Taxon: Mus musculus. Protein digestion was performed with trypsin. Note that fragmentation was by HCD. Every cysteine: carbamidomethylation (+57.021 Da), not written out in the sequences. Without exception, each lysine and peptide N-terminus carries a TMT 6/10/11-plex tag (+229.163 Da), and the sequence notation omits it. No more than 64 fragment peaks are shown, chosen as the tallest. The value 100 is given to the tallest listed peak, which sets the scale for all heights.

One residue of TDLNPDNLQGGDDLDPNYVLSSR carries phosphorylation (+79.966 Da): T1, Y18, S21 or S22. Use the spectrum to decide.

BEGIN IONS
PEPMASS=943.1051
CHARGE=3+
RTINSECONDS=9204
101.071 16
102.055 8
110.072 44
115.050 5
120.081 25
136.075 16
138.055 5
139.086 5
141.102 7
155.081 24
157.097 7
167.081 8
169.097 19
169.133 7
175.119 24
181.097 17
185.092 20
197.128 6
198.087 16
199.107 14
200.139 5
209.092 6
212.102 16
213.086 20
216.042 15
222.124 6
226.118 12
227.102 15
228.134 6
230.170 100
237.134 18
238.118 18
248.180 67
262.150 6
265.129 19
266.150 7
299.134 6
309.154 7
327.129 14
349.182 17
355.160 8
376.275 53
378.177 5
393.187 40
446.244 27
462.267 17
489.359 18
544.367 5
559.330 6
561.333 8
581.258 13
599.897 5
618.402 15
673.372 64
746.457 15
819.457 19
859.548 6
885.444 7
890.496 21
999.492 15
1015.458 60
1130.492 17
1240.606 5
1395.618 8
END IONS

The site is Y18, and the peptide is written TDLNPDNLQGGDDLDPNY(ph)VLSSR. The signal assigned to y3 at 349.182, y4 at 462.267 and y5 at 561.333 is compatible with Y18 and not with S21. It is Y18, and not S22, that fits y3 at 349.182, y4 at 462.267 and y5 at 561.333. The evidence from b2 at 446.244, b4 at 673.372 and y8 at 1015.458 fits Y18 and not T1.

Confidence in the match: very strong
Fragment assignments:
230.170	tag ion
673.372	b4
1015.458	y8
446.244	b2
175.119	y1
462.267	y4
1130.492	y9
349.182	y3
101.071	immonium Q
136.075	immonium Y
216.042	immonium Y(ph)
999.492	b7
327.129	internal NPD
561.333	y5
885.444	b6
262.150	y2
559.330	b3